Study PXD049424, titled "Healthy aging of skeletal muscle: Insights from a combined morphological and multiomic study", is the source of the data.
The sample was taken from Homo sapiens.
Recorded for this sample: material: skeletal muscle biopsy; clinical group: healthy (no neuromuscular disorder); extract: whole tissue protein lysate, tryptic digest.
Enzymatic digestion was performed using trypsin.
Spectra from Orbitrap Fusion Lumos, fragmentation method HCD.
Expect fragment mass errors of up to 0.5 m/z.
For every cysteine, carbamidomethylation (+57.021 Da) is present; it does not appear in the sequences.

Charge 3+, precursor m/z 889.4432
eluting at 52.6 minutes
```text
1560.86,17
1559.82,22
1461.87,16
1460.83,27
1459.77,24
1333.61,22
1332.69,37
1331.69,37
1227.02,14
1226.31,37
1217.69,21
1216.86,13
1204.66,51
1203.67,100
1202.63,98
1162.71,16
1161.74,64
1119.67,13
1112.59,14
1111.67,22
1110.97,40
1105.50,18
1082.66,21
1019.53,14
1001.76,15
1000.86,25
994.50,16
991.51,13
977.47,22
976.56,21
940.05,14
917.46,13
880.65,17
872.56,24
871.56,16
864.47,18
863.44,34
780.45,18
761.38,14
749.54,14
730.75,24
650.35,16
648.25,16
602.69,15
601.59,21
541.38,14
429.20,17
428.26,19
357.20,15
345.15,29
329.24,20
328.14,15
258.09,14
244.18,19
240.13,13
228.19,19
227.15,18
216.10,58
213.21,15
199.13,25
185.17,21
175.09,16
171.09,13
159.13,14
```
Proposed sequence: TNETGYQEAIVKEPEIN[Deamidated]TTLQMR
Posterior probability: 0.60
Precursor neutral mass: 2665.308 Da
Peak labels: 175.09 y1; 199.13 b2-17; 216.10 b2; 328.14 b3-17; 345.15 b3; 428.26 b4-18; 648.25 b6-18 or y5; 730.75 y12^2+; 749.54 y6; 780.45 y13^2+; 863.44 y15-18^2+; 864.47 y7; 872.56 y15^2+; 977.47 y8; 994.50 b9; 1082.66 y18^2+; 1110.97 y19^2+; 1161.74 y20^2+; 1203.67 y10; 1204.66 y10 isotope; 1226.31 y21^2+; 1332.69 y11; 1333.61 y11 isotope; 1460.83 y12; 1461.87 y12 isotope; 1559.82 y13